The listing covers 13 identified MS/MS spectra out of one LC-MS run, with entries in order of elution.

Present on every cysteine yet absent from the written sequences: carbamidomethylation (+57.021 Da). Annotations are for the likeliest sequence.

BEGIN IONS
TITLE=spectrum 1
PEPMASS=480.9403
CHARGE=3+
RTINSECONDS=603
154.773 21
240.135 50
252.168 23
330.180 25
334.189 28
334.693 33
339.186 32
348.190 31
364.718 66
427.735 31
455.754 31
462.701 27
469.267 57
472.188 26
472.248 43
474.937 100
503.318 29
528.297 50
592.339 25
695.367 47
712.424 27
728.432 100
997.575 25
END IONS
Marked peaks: y4 = 503.318; y6 +PQ = 728.432; y6²⁺ = 364.718; y9²⁺ +PET = 528.297; y10²⁺ +K = 592.339; b2-H2O = 240.135; b6-H2O = 695.367; b6-H2O²⁺ = 348.190; p-H2O³⁺ = 474.937
Candidate peptides:
1. EKKPETPQEVKK (confidence 0.90)
Bond coverage: 4 of 11 | Taxon: Aquifex aeolicus

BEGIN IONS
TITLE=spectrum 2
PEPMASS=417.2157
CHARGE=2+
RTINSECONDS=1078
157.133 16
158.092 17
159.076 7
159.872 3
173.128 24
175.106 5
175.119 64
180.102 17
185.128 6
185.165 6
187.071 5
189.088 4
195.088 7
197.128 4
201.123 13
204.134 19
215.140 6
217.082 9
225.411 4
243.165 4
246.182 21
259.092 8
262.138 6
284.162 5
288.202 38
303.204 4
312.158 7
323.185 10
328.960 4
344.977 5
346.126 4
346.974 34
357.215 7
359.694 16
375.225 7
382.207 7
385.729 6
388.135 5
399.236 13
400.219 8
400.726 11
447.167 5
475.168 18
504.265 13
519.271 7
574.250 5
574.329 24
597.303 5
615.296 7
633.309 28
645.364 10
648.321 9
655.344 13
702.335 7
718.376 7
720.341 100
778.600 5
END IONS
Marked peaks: y2 +VK = 246.182; y3 +E = 375.225; y4 +E = 504.265; y5 +E = 633.309; y6 +S = 720.341; b2 +LS = 201.123; y3-H2O = 357.215; y5-H2O = 615.296; y6-H2O = 702.335; b3-H2O = 312.158; a2 = 173.128; int SEE = 346.126; int EEE = 388.135; int SEEE = 475.168
Candidate peptides:
1. LSEEEVK (confidence 0.99)
Bond coverage: 5 of 6 | Taxon: Aquifex aeolicus

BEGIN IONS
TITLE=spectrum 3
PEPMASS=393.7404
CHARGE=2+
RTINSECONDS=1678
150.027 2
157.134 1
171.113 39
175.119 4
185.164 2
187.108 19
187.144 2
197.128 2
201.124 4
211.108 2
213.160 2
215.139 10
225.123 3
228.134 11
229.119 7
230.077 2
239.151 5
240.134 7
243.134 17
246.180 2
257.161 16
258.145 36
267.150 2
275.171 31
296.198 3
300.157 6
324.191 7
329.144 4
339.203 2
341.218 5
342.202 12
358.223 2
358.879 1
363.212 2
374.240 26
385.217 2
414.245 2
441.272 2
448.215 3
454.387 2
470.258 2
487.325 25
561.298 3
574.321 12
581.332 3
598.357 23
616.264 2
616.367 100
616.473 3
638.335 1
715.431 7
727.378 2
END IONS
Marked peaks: y2 +QK = 275.171; y3 +V = 374.240; y4 +L = 487.325; y5 +E = 616.367; y6 +V = 715.431; y6²⁺ = 358.223; b2 +AV = 171.113; b3 +E = 300.157; y2-H2O = 257.161; y2-NH3 = 258.145; y5-H2O = 598.357; int LV-CO = 185.164; int VE-CO = 201.124; int VE-H2O = 211.108; int LV = 213.160; int EL-CO = 215.139; int EL-H2O = 225.123; int VQ = 228.134; int VE = 229.119; int EL = 243.134; int VEL-H2O = 324.191; int LVQ = 341.218; int VEL = 342.202; int VELV = 441.272; int ELVQ = 470.258
Candidate peptides:
1. AVELVQK (confidence 0.99)
Bond coverage: 5 of 6 | Taxon: Aquifex aeolicus

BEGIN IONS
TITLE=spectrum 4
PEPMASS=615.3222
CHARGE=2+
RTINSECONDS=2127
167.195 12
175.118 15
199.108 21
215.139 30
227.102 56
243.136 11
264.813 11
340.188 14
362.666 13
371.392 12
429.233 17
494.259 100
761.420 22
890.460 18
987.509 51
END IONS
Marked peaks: y1 +R = 175.118; y6 = 761.420; y7 +E = 890.460; y8 +P = 987.509; y8²⁺ = 494.259; b2 +LE = 243.136; b3 +P = 340.188; a2 = 215.139; int EP-CO = 199.108; int EP = 227.102
Candidate peptides:
1. LEPESEELKR (confidence 0.90)
Bond coverage: 4 of 9 | Taxon: Aquifex aeolicus

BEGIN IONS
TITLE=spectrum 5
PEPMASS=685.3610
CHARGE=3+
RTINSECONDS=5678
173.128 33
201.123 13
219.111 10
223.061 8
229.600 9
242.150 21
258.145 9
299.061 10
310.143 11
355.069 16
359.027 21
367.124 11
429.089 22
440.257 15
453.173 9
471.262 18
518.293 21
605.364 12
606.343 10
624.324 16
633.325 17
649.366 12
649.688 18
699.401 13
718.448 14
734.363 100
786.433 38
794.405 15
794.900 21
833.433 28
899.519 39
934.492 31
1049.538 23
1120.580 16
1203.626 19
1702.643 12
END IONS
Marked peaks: y5 = 518.293; y6 +D = 633.325; y7 +T = 734.363; y8 +V = 833.433; y9 +T = 934.492; b5 = 605.364; b6 +L = 718.448; b9 +SED = 1049.538; b10 +A = 1120.580; b11-H2O = 1203.626
Candidate peptides:
1. KLSYILSEDATVTDQGSVK (confidence 0.90)
Bond coverage: 8 of 18 | Taxon: Aquifex aeolicus

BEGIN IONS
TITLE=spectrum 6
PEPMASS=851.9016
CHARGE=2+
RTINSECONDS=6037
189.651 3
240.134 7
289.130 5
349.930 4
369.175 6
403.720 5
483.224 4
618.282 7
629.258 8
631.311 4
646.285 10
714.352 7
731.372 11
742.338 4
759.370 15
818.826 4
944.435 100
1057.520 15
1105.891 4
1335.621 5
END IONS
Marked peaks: y5 = 631.311; y8 +PSE = 944.435; y9 +I = 1057.520; b2 +(-17.03)-QK = 240.134; b3 +E = 369.175; b4 +N = 483.224; b5 +Y = 646.285; b6 +I = 759.370; b5-NH3 = 629.258; b6-NH3 = 742.338; a6 = 731.372
Candidate peptides:
1. (-17.03)-QKENYIPSESSYFK (confidence 0.90)
Bond coverage: 6 of 13 | Taxon: Aquifex aeolicus

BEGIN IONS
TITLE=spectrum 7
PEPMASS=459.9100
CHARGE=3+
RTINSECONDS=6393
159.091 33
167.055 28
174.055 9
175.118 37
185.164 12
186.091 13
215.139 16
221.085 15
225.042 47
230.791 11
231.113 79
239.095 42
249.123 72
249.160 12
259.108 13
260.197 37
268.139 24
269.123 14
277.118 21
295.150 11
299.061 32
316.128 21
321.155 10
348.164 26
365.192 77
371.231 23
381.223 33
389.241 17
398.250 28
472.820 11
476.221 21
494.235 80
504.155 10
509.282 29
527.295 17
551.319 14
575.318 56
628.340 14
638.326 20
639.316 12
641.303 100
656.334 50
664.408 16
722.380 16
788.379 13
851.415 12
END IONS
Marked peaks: y2 +LK = 260.197; y3 +E = 389.241; y4 +W = 575.318; y5 +F = 722.380; y6 +E = 851.415; b4 = 527.295; b5 +E = 656.334; y3-H2O = 371.231; b2-H2O = 268.139; b2-NH3 = 269.123; b3-H2O = 381.223; b4-H2O = 509.282; b5-H2O = 638.326; b5-NH3 = 639.316; a5 = 628.340; int RLQ = 398.250; imm. W = 159.091
Candidate peptides:
1. ERLQEFWELK (confidence 0.99)
Bond coverage: 5 of 9 | Taxon: Aquifex aeolicus

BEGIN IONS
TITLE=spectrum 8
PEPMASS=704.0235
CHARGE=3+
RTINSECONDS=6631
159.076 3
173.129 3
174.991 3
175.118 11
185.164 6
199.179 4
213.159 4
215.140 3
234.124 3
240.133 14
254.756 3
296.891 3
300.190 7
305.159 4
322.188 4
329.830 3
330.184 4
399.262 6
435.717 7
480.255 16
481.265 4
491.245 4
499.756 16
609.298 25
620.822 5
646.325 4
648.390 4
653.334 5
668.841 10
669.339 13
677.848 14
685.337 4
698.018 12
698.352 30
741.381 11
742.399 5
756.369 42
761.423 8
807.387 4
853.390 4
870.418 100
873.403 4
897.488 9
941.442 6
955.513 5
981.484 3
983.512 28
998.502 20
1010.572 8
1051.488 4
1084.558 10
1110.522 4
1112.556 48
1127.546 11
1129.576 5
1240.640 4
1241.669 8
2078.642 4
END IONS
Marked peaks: y1 +R = 175.118; y2 +F = 322.188; y4 +SA = 480.255; y5 +E = 609.298; y6 +F = 756.369; y8 +KN = 998.502; y8²⁺ = 499.756; y9 +E = 1127.546; y11²⁺ +EL = 685.337; b2 +VI = 213.159; b6 = 741.381; b7 +E = 870.418; b7²⁺ = 435.717; b8 +L = 983.512; b9 +E = 1112.556; b10 +K = 1240.640; b10²⁺ = 620.822; b11²⁺ +N = 677.848; y8-NH3 = 981.484; y8-NH3²⁺ = 491.245; y9-NH3 = 1110.522; b11-H2O²⁺ = 668.841; b11-NH3²⁺ = 669.339; b13-NH3²⁺ = 807.387; a2 = 185.164; a8 = 955.513; a9 = 1084.558; p-H2O³⁺ = 698.018; p-NH3³⁺ = 698.352; int SA = 159.076
Candidate peptides:
1. VIRNEEELEKNFESAFR (confidence 0.99)
Bond coverage: 11 of 16 | Taxon: Aquifex aeolicus

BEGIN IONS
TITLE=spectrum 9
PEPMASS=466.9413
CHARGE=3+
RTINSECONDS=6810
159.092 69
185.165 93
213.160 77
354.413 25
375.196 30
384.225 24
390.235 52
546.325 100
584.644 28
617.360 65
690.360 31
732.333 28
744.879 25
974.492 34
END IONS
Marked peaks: y4 = 390.235; y6 +GV = 546.325; y7 +A = 617.360; b2 +IV = 213.160; a2 = 185.165; imm. W = 159.092
Candidate peptides:
1. IVIVGGGWAGVTAAK (confidence 0.90)
Bond coverage: 4 of 14 | Taxon: Aquifex aeolicus

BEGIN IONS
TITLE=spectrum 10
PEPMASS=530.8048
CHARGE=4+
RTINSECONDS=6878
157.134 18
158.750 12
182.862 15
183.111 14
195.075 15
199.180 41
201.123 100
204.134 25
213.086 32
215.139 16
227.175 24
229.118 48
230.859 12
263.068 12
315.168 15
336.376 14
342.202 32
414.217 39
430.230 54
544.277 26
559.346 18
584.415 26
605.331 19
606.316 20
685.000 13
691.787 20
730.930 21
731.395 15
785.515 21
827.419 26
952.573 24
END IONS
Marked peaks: y2 +GK = 204.134; y4 +PE = 430.230; y5 +N = 544.277; y8 +PSV = 827.419; y8²⁺ = 414.217; b2 +DL = 229.118; b3 +L = 342.202; y3-H2O = 315.168; a2 = 201.123; int LL-CO = 199.180; int LL = 227.175
Candidate peptides:
1. DLLSELKKPVVAPSVNPEGK (confidence 0.90)
Bond coverage: 6 of 19 | Taxon: Aquifex aeolicus

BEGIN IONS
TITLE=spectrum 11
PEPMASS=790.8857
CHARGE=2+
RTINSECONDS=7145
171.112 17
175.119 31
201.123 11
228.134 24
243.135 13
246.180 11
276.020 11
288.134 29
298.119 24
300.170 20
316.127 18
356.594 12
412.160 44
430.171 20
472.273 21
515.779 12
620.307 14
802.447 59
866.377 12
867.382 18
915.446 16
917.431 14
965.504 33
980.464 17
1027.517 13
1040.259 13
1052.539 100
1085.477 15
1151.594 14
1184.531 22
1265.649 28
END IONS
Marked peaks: y1 +R = 175.119; y8 = 802.447; y9 +Y = 965.504; y10 +S = 1052.539; y11 +V = 1151.594; y12 +N = 1265.649; b2 +EW = 316.127; b3 +N = 430.171; b2-H2O = 298.119; b3-H2O = 412.160; a2 = 288.134; int VA = 171.112
Candidate peptides:
1. EWNVSYGTALVADR (confidence 0.90)
Bond coverage: 6 of 13 | Taxon: Aquifex aeolicus

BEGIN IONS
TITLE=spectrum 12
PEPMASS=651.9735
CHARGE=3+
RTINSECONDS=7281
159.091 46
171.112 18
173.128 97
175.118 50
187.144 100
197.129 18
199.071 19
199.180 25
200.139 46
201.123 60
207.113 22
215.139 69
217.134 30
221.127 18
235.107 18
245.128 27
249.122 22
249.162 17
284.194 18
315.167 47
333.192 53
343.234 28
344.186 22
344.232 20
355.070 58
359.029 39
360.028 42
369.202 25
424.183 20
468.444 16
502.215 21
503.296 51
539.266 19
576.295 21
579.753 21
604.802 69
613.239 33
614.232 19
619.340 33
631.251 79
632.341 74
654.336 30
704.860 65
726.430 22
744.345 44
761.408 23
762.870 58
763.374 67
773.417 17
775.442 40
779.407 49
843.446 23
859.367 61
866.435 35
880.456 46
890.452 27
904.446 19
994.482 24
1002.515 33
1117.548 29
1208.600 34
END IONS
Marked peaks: y2 +WK = 333.192; y4 +GI = 503.296; y5 +E = 632.341; y6 +F = 779.407; y7 +T = 880.456; b4 = 502.215; b5 +E = 631.251; b6 +L = 744.345; b7 +D = 859.367; y6-H2O = 761.408; y9-H2O²⁺ = 539.266; b5-H2O = 613.239; b5-NH3 = 614.232; imm. W = 159.091
Candidate peptides:
1. KEEDELDTNTFEGIWK (confidence 0.99)
Bond coverage: 9 of 15 | Taxon: Aquifex aeolicus

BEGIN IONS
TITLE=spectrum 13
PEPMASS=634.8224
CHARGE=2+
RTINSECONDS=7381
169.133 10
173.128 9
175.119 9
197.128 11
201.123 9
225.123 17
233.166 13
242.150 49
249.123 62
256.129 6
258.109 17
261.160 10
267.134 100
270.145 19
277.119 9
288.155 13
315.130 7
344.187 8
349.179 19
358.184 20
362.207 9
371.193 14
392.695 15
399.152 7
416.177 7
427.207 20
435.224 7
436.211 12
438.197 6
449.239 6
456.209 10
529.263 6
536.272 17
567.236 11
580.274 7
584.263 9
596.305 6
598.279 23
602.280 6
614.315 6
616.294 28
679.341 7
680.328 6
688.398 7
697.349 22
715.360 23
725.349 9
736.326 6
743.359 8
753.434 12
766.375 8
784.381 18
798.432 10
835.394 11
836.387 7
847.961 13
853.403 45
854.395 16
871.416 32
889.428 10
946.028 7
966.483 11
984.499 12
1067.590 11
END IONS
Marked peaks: y2 +FT = 267.134; b2 +IQ = 242.150; b3 +E = 371.193; b5 +GT = 529.263; b6 +S = 616.294; b7 +V = 715.360; b9 +SS = 889.428; y2-H2O = 249.123; y3-H2O = 362.207; y4-H2O = 449.239; y5-H2O = 536.272; b2-NH3 = 225.123; b6-H2O = 598.279; b7-H2O = 697.349; b8-H2O = 784.381; b9-H2O = 871.416; b10-H2O = 984.499; int SL-CO = 173.128; int SL = 201.123; int LF-CO = 233.166; int QE = 258.109; int LF = 261.160; int TSV-H2O = 270.145; int TSV = 288.155; int QEG = 315.130; int QEGT = 416.177; int SSLF = 435.224
Candidate peptides:
1. IQEGTSVSSLFT (confidence 0.99)
Bond coverage: 7 of 11 | Taxon: Aquifex aeolicus

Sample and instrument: Source organism: Aquifex aeolicus. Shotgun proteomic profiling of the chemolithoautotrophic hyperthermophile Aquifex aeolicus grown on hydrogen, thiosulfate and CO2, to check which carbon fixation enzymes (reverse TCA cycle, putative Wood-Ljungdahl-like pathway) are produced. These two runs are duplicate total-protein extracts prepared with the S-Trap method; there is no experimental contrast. Conditions of this sample: strain: VF5; material: cells; medium: SME mineral medium with H2/CO2 and thiosulfate; time: late exponential phase; extract: soluble fraction. Cleaved with trypsin. The spectra come from Q Exactive, and fragmentation was by HCD.